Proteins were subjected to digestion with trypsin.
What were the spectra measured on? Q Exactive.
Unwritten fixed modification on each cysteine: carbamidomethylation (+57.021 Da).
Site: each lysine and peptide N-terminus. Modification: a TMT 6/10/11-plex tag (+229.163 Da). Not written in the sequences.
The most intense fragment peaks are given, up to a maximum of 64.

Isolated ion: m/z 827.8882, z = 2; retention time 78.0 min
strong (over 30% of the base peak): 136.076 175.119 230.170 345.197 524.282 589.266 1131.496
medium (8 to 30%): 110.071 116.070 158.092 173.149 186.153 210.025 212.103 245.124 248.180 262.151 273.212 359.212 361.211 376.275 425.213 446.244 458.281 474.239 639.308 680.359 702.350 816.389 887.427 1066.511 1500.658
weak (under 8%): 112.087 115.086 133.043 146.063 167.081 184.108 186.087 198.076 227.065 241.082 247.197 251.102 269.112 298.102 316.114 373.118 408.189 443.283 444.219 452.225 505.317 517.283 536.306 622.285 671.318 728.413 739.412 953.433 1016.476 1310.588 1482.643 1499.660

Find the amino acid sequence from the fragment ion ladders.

In neutral form, the 2+ precursor at m/z 827.8882 has a mass of 1653.762 Da.

Reading from the C-terminal end, the y series starts at water plus a proton (19.018):
y1 175.119: +156.101 = R
y2 262.151: +87.032 = S
y3 425.213: +163.062 = Y
y4 524.282: +99.069 = V
y5 639.308: +115.026 = D
y(n) 953.433: +314.125 = possibly Q + W (order not shown)
y(n) 1066.511: +113.078 = L/I
y(n) 1310.588: +244.077 = possibly D + E, or M(+15.99) + P (order not shown)
Step from the last y ion to MH+: 344.18 = possibly D, after taking off the terminal +229.16

Reading from the N-terminal end, the b series starts at a proton (1.007):
b1 345.197: +344.190 = possibly D, after taking off the terminal +229.16
b2 474.239: +129.042 = E
b3 589.266: +115.027 = D
b4 702.350: +113.084 = L/I
b5 816.389: +114.039 = N
b6 887.427: +71.038 = A
b7 1016.476: +129.049 = E
b8 1131.496: +115.020 = D

These steps get as far as <344.190>EDLNAEDVYSR, leaving the gaps open. Leu and Ile weigh the same, so both are written L.

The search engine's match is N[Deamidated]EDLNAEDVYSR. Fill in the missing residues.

- [TMT6plex]-N[Deamidated]: calculated 344.190, observed 344.190
The whole peptide comes to 1653.768 Da, against 1653.762 measured.

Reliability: 99%
Peak assignments:
- 230.17: cleaved tag
- 589.27: b3
- 524.28: y4
- 175.12: y1
- 136.08: imm Y
- 1131.50: b8
- 345.20: b1
- 1066.51: y9
- 816.39: b5
- 158.09: y1-NH3
- 702.35: b4
- 446.24: a2
- 887.43: b6
- 474.24: b2
- 262.15: y2
- 425.21: y3
- 639.31: y5
- 245.12: y2-NH3
- 408.19: y3-NH3
- 1016.48: b7
- 1310.59: y11
- 953.43: y8
- 112.09: imm R-NH3
- 251.10: YS internal
- 622.29: y5-NH3
- 316.11: AED internal
- 298.10: AED-H2O internal
- 186.09: NA internal